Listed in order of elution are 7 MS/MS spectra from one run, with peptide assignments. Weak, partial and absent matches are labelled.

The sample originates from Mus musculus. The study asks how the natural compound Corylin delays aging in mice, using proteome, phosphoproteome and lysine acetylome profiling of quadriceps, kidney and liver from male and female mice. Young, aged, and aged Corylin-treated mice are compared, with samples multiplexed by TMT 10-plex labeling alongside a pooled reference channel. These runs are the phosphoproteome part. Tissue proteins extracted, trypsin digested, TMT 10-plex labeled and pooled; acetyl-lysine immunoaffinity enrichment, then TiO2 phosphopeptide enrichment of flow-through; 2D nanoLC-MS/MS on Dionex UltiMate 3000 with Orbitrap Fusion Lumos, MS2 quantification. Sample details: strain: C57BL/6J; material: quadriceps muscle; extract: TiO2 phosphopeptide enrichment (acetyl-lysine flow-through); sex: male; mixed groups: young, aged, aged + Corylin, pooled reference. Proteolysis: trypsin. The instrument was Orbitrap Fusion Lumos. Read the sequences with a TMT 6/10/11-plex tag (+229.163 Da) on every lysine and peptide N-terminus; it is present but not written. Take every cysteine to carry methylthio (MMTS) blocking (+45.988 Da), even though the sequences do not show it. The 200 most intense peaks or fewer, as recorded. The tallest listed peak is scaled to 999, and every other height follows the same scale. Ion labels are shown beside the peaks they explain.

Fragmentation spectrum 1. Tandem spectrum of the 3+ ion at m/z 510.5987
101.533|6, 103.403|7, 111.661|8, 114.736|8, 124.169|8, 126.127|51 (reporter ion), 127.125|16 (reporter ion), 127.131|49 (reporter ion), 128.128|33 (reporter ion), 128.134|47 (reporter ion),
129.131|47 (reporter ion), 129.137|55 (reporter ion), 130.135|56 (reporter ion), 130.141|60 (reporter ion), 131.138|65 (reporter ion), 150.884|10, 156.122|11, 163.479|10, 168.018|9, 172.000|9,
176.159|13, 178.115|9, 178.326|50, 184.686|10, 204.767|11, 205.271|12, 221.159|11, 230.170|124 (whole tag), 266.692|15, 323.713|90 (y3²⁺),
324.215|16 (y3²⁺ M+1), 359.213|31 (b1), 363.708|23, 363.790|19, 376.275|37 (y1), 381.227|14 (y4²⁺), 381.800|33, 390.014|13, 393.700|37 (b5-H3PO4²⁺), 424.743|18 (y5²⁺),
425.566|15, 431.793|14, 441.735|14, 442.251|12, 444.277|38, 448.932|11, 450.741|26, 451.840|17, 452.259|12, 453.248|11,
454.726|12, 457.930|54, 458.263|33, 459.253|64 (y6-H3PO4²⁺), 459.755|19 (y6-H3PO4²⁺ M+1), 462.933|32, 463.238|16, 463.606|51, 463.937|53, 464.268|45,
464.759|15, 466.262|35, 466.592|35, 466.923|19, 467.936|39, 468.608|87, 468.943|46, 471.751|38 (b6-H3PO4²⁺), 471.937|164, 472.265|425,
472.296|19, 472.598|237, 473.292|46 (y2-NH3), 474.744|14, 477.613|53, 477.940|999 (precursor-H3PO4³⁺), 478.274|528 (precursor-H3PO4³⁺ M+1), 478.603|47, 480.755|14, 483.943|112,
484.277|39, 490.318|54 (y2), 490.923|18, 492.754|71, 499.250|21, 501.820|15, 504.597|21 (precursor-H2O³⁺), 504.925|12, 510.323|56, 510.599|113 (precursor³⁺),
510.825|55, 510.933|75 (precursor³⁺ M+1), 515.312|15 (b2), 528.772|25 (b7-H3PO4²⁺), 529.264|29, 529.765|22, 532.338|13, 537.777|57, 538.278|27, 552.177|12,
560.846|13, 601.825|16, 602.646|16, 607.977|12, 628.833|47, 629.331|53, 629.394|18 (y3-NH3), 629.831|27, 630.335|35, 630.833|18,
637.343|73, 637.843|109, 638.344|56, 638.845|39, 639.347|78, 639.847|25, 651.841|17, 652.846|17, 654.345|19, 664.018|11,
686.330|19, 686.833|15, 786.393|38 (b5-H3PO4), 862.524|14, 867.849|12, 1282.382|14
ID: ERS(ph)SDRNK
Match confidence: 0.90
Competing matches: ERSS(ph)DRNK (0.10)
The site of the modification is ambiguous.
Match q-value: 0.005
From protein: RNA-binding protein 25 (Rbm25, B2RY56)

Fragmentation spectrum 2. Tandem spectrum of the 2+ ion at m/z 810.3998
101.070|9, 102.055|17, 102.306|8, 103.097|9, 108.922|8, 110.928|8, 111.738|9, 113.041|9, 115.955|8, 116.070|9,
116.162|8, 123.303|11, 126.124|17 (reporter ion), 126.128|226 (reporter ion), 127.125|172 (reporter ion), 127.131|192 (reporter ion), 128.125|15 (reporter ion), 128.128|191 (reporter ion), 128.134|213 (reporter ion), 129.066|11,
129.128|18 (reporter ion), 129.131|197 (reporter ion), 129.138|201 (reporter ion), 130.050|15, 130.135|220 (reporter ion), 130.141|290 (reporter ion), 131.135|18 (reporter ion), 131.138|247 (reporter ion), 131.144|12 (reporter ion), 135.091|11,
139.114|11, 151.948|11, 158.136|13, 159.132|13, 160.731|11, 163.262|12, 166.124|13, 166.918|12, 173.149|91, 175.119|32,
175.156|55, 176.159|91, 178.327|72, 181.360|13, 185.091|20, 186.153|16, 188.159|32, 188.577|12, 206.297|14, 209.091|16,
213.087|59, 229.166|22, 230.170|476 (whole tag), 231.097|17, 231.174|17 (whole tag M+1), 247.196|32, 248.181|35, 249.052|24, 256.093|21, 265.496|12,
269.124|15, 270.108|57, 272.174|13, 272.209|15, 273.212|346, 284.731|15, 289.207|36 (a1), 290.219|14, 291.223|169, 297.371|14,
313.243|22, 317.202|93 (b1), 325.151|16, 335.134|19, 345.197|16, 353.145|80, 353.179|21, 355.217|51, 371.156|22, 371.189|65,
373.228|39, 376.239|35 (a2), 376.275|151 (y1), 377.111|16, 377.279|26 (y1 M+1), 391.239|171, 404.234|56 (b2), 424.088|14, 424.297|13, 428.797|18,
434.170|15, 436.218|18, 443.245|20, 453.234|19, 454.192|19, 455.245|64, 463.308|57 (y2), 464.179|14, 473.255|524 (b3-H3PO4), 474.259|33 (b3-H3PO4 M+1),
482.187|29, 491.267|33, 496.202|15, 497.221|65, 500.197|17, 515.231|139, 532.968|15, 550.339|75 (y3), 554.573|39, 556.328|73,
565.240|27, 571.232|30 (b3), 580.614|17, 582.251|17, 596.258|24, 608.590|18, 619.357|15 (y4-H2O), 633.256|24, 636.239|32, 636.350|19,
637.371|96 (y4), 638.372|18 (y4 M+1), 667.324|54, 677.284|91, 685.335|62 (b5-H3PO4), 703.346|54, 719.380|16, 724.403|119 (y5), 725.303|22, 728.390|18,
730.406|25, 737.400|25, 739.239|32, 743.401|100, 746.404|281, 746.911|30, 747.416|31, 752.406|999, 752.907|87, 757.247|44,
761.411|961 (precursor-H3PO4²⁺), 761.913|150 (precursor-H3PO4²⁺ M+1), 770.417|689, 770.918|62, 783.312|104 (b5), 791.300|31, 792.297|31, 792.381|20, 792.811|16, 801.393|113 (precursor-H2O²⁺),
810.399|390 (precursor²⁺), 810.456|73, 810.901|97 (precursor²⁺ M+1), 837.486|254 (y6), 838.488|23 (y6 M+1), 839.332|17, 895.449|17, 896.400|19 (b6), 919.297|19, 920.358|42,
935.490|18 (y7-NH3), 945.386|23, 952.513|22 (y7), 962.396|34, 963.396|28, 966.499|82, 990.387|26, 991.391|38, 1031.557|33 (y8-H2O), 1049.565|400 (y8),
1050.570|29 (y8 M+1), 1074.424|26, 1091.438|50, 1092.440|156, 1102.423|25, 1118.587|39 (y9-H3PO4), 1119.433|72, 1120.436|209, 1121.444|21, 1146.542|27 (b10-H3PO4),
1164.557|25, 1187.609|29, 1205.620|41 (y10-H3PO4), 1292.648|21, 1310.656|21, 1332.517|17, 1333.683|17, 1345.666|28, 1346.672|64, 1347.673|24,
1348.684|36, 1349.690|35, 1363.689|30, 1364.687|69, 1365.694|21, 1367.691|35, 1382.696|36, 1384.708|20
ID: SSS(ph)PDLSSSSK
Match confidence: 0.99
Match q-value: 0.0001
From protein: Protein furry homolog (Fry, E9Q8I9)

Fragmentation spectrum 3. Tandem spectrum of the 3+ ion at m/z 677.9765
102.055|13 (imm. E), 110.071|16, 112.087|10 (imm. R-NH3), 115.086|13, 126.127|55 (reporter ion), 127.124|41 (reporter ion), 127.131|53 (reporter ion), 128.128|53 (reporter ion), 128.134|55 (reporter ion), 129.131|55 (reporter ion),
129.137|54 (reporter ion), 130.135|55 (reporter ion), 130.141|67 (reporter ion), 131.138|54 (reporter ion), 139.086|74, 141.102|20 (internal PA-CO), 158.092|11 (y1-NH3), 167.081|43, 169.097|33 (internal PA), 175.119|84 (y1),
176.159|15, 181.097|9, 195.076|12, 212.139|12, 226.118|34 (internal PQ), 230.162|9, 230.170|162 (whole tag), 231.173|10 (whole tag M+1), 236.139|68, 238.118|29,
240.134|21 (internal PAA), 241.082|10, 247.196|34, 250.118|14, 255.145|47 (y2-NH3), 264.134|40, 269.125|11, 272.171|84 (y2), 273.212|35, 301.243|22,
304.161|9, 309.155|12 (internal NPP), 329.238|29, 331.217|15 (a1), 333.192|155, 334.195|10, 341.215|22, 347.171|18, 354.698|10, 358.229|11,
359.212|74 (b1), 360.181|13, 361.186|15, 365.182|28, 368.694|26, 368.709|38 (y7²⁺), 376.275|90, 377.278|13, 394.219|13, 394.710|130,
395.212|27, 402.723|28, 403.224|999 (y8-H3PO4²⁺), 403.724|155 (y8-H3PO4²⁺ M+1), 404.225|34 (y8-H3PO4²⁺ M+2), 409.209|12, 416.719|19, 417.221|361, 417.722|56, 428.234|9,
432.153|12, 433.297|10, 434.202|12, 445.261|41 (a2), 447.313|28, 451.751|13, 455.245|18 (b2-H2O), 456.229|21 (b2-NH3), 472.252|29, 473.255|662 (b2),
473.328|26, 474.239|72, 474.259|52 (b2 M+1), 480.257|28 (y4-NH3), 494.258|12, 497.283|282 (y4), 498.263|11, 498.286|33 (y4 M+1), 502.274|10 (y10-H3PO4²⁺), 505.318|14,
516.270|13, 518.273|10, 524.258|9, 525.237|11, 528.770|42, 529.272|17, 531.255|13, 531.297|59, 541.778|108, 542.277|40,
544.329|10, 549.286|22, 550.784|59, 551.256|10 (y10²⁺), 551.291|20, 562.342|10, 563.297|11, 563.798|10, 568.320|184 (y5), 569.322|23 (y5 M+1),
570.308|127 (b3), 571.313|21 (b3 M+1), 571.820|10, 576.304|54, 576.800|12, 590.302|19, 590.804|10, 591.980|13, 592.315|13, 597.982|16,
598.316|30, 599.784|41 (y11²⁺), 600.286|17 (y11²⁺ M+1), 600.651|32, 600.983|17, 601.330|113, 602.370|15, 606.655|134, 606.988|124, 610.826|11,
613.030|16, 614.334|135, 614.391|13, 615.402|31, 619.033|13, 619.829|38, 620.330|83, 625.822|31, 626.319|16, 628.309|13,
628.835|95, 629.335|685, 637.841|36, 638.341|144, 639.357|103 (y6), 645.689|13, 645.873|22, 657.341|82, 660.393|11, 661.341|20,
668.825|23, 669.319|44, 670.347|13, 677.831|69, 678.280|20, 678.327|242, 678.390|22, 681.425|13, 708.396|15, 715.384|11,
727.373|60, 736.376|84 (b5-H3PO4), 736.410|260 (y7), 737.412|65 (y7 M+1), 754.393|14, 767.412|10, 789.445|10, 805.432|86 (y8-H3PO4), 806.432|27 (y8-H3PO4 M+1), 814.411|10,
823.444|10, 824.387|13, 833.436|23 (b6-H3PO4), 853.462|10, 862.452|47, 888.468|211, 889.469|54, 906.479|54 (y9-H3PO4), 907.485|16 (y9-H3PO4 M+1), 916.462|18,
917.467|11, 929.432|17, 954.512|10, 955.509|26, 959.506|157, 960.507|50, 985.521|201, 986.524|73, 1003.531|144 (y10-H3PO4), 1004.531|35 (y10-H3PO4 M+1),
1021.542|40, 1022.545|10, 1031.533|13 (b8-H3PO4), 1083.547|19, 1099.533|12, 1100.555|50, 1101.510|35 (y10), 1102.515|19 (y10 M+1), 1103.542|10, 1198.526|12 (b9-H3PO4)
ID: ENPPS(ph)PPTS(ph)PAAPQPR
Match confidence: 0.98
From protein: Swi5-dependent recombination DNA repair protein 1 homolog (Sfr1, Q8BP27)

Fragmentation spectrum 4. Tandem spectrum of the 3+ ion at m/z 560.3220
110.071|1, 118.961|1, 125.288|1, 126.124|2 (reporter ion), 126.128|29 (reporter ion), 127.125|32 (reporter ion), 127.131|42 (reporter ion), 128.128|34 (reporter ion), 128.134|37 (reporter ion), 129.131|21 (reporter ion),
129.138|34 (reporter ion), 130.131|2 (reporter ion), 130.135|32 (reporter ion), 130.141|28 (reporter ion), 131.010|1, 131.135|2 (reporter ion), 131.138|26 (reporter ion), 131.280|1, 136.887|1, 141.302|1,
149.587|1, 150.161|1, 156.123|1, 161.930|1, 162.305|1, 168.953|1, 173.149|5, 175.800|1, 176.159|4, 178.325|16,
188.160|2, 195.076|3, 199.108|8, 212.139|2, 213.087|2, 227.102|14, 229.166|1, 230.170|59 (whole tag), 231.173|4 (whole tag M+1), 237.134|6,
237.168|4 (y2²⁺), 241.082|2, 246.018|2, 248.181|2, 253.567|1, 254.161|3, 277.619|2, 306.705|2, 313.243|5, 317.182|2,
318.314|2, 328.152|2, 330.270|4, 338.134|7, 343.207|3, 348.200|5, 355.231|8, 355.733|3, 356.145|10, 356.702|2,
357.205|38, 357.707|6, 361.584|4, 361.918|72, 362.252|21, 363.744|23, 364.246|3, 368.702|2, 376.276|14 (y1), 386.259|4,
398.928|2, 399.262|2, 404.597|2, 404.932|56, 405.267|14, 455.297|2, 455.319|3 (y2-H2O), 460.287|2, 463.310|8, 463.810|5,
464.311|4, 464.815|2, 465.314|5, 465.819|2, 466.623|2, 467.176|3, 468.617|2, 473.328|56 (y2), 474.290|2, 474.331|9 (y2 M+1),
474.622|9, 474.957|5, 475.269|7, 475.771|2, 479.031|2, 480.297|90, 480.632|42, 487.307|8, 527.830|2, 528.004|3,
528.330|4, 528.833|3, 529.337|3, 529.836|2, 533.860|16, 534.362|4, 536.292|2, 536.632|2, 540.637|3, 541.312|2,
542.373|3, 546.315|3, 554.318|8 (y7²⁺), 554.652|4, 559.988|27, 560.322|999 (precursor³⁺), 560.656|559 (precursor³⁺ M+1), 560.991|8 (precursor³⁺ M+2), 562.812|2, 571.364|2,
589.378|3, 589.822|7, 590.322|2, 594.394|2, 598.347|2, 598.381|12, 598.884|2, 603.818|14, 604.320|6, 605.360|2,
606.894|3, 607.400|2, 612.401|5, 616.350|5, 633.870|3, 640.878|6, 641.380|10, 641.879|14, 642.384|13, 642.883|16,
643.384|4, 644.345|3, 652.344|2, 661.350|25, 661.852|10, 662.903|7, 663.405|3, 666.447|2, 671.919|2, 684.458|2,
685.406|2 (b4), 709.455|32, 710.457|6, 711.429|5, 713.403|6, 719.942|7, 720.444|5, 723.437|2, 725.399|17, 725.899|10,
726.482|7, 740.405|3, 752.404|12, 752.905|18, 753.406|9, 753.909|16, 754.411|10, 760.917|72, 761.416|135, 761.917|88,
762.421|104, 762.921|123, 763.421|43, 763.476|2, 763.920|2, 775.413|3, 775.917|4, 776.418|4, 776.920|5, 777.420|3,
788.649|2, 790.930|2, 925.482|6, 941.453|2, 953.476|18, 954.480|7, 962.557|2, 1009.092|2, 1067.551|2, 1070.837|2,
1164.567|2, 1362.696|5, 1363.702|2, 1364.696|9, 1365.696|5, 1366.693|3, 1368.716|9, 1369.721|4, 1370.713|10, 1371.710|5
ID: QDVINT(ph)LLPK
Match confidence: 0.40
Competing matches: other (0.60)

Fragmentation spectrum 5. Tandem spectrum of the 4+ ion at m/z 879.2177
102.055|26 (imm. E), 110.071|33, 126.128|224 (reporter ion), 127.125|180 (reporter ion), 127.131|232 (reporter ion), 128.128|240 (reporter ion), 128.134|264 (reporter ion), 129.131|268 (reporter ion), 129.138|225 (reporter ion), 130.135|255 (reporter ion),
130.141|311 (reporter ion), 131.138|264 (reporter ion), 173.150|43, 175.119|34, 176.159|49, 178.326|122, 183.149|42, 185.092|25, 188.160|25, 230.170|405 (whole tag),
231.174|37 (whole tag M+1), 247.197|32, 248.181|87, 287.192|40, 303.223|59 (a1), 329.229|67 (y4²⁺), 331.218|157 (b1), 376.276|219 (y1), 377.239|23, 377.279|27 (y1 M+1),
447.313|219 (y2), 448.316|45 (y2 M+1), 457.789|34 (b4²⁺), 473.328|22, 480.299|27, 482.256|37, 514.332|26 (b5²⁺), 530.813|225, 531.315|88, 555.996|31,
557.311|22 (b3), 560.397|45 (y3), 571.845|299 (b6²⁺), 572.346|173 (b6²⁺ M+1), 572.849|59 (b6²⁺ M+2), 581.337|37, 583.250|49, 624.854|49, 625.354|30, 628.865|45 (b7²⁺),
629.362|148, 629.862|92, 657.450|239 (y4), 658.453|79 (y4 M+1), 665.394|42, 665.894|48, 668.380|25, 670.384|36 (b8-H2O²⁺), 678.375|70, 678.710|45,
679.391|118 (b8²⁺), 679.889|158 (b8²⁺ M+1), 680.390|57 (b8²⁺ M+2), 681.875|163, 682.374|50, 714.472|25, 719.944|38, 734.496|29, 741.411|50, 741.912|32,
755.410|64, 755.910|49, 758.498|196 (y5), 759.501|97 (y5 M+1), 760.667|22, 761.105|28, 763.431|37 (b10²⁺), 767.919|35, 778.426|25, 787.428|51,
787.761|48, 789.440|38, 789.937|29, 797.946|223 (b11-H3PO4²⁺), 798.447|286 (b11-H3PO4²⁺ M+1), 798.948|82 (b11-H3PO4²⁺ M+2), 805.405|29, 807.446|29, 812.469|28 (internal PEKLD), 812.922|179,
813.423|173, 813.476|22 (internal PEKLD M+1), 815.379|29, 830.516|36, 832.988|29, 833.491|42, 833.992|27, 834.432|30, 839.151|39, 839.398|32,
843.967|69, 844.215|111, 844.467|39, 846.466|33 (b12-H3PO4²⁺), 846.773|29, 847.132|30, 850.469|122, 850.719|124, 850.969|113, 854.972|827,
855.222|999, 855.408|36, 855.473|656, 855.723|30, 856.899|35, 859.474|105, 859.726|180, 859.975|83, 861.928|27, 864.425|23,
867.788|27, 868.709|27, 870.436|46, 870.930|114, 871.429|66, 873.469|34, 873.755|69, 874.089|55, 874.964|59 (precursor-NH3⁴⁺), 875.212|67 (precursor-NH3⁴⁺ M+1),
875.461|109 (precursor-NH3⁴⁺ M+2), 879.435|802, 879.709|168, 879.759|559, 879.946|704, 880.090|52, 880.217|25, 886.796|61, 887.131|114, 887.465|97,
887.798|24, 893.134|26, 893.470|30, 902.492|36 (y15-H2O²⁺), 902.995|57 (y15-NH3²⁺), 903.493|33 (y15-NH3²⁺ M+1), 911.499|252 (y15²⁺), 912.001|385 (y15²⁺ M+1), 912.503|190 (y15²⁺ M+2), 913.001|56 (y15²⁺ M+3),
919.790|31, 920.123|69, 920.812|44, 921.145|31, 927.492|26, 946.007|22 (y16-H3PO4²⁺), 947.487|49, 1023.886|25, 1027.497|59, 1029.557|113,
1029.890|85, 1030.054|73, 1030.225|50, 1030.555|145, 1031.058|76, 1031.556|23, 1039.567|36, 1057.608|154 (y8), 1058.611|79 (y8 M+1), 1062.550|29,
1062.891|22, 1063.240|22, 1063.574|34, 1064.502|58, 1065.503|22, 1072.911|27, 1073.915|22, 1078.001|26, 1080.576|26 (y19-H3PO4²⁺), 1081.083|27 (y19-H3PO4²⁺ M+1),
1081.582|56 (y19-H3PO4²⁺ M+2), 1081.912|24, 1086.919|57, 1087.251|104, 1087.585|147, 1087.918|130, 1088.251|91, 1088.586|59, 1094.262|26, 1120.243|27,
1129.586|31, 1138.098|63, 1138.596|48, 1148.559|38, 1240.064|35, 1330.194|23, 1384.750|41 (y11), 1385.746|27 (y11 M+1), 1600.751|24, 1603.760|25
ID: TPEKLDNTPAS(ph)PPRSPTEPSDTPIAK
Match confidence: 0.90
Competing matches: TPEKLDNT(ph)PASPPRSPTEPSDTPIAK (0.10)
The site of the modification is ambiguous.
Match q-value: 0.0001
From protein: Transforming acidic coiled-coil-containing protein 2 (Tacc2, Q9JJG0)

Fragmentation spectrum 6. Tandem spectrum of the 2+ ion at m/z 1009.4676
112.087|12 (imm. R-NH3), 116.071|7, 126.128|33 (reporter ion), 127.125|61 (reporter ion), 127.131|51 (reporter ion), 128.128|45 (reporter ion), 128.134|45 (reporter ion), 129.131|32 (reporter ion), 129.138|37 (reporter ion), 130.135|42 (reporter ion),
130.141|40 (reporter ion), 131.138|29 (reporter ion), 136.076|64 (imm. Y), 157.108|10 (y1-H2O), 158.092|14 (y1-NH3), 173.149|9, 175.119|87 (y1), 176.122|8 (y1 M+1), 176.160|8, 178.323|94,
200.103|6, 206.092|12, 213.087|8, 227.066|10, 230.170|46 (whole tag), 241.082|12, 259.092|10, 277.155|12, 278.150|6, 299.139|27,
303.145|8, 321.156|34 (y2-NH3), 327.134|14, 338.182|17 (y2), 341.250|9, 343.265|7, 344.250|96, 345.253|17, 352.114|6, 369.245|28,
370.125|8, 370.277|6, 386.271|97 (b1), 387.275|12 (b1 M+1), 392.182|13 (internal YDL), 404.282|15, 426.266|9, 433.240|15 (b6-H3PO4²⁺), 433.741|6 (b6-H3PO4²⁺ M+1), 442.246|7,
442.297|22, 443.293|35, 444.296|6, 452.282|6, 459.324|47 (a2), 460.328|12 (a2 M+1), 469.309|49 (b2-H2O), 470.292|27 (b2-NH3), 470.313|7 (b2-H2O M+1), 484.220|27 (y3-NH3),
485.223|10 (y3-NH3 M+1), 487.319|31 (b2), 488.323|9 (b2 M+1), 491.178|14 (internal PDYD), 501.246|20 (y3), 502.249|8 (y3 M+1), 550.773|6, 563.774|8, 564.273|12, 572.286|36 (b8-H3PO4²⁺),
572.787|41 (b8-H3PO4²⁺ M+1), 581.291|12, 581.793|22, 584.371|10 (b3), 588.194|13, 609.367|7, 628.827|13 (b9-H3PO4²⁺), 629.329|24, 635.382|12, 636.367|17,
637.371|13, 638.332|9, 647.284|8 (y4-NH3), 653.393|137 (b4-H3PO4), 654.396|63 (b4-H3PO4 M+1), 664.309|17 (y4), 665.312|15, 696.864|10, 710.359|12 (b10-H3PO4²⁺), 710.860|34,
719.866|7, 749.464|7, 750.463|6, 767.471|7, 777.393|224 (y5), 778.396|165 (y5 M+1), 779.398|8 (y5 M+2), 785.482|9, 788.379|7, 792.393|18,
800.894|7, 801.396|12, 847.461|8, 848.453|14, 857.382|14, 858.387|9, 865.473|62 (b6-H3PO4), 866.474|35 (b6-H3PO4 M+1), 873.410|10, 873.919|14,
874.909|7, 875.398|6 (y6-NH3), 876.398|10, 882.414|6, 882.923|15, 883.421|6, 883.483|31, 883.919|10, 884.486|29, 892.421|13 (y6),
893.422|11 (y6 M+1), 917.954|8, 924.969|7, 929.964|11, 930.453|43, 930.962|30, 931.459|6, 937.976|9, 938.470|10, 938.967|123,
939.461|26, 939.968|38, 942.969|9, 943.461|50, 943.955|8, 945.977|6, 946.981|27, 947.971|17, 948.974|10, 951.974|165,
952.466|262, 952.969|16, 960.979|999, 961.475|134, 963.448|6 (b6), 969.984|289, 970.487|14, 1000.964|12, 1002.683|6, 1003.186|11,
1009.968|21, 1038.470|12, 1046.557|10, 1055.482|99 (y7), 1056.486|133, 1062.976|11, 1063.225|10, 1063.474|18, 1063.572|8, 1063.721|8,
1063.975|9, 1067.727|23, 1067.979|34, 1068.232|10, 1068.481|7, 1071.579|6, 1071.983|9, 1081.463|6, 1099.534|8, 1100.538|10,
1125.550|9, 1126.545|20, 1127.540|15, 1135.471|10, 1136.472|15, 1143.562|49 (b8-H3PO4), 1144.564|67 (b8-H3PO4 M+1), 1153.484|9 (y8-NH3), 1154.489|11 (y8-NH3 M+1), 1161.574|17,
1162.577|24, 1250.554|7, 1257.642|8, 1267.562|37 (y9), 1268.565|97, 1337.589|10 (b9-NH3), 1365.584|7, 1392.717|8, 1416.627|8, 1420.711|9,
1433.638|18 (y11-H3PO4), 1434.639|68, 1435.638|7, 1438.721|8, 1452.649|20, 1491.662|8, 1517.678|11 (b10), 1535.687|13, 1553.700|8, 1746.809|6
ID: RTPS(ph)PDYDLYYYR
Match confidence: 0.99
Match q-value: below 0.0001
From protein: Titin (Ttn, A2ASS6)

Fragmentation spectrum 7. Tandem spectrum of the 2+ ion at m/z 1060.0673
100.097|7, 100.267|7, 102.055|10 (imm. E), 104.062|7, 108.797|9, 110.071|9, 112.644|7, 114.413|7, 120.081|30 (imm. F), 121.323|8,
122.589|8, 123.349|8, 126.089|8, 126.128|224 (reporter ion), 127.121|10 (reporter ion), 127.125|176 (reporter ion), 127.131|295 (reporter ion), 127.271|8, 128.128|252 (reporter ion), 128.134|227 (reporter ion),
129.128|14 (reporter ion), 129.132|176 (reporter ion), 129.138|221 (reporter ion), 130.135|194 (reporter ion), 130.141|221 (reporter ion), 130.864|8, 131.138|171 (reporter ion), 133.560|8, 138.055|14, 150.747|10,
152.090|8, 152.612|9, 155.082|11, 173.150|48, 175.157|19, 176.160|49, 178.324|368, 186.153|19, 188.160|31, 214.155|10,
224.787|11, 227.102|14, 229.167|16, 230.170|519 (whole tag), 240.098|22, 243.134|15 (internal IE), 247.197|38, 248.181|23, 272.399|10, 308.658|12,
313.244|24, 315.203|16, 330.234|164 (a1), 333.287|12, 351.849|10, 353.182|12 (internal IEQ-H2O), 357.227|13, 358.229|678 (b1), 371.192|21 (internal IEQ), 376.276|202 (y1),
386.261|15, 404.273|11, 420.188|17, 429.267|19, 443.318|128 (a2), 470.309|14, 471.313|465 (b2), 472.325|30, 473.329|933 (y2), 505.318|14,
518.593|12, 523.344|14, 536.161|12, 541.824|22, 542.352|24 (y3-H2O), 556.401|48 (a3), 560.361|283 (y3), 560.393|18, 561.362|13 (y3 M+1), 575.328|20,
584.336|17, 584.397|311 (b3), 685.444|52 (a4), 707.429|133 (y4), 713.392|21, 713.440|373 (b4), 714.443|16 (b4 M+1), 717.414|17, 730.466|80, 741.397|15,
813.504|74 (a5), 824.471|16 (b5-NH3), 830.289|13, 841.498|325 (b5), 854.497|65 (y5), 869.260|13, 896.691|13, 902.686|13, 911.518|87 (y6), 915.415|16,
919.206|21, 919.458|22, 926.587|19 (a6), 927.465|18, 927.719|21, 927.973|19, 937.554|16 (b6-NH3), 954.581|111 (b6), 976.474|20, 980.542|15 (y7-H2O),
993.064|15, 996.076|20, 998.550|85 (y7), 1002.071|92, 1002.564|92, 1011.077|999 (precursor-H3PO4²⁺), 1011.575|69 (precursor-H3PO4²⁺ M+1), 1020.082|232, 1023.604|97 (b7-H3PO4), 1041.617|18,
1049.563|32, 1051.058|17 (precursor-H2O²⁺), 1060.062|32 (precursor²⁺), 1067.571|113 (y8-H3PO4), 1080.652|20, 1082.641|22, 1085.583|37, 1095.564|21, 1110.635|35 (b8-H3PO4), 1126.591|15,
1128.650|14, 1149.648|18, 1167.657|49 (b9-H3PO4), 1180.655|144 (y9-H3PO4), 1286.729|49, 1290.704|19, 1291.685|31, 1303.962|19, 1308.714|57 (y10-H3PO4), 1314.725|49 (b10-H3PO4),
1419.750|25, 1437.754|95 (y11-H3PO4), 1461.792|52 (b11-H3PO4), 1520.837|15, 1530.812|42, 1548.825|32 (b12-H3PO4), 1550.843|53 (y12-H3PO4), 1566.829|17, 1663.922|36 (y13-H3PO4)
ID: QIIEQLS(ph)SGFFSPK
Match confidence: 0.80
Competing matches: QIIEQLSS(ph)GFFSPK (0.20)
The site of the modification is ambiguous.